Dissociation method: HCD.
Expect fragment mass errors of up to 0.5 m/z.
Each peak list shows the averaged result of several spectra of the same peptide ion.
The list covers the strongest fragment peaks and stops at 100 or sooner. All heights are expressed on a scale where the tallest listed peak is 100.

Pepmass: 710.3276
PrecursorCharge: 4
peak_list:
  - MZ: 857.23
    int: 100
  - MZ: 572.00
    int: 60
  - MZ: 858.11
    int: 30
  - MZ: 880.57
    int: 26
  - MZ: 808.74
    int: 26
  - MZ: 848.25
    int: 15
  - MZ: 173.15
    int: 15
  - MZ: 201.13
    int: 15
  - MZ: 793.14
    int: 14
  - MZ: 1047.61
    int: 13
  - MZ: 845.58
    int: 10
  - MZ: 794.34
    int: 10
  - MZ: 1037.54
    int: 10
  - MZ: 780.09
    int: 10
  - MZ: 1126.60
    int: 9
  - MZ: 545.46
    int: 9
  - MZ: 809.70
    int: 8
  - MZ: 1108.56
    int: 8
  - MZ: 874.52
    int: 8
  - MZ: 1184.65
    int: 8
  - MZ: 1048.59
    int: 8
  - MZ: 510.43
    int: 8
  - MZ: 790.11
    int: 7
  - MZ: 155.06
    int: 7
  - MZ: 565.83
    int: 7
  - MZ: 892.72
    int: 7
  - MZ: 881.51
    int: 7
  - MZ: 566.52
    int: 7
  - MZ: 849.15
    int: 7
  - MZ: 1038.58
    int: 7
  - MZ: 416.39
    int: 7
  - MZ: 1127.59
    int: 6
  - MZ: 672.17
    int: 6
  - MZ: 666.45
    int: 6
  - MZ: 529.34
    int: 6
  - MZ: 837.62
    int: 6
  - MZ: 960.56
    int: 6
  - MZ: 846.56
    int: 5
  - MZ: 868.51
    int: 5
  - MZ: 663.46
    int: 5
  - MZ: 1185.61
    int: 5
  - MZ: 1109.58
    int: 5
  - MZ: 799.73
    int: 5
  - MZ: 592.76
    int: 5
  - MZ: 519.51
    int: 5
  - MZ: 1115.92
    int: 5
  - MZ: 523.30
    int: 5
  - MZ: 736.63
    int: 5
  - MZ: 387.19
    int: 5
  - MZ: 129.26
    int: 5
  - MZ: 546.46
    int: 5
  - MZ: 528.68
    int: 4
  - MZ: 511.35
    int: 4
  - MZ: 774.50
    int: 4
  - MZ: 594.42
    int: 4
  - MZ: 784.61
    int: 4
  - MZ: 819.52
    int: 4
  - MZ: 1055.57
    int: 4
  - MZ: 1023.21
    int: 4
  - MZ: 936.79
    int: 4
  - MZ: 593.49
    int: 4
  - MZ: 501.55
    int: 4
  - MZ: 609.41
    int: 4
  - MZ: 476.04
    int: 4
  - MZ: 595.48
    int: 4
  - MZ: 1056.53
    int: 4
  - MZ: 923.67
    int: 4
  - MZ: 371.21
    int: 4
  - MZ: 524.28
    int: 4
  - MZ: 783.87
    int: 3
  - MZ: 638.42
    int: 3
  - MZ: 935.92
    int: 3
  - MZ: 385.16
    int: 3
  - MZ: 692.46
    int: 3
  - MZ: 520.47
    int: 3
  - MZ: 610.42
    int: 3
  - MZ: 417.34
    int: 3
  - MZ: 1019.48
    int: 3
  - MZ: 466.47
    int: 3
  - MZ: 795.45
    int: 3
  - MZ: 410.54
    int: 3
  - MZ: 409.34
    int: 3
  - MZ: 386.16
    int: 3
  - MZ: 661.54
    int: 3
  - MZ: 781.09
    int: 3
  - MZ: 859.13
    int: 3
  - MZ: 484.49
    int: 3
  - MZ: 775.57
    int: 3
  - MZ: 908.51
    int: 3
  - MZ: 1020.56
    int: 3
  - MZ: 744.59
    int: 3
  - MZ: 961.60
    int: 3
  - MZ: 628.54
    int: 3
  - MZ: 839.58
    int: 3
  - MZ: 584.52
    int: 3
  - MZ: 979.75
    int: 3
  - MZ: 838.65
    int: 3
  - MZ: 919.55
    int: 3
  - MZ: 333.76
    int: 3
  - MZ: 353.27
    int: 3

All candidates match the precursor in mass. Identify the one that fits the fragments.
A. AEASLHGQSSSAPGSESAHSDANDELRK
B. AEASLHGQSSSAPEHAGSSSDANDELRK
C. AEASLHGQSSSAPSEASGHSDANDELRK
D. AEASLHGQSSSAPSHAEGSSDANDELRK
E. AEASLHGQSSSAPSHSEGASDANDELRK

Answer: A
Matched b and y ions per candidate: 35 for A, 31 for B, 32 for C, 29 for D and 29 for E.

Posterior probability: 99%
Explained peaks: 173.15 a(2); 201.13 b(2); 416.39 y(3); 545.46 y(4); 572.00 y(16)^3; 609.41 b(6); 666.45 b(7); 774.50 y(6); 780.09 y(14)^2; 808.74 y(15)^2 or b(25)^3; 845.58 y(7); 846.56 y(7) M+1; 848.25 y(16)-H2O^2; 857.23 y(16)^2; 880.57 y(26)^3; 960.56 y(8); 961.60 y(8) M+1; 1037.54 b(11)-H2O; 1047.61 y(9); 1048.59 y(9) M+1; 1055.57 b(11); 1056.53 b(11) M+1; 1108.56 b(12)-H2O; 1126.60 b(12); 1127.59 b(12) M+1; 1184.65 y(10); 1185.61 y(10) M+1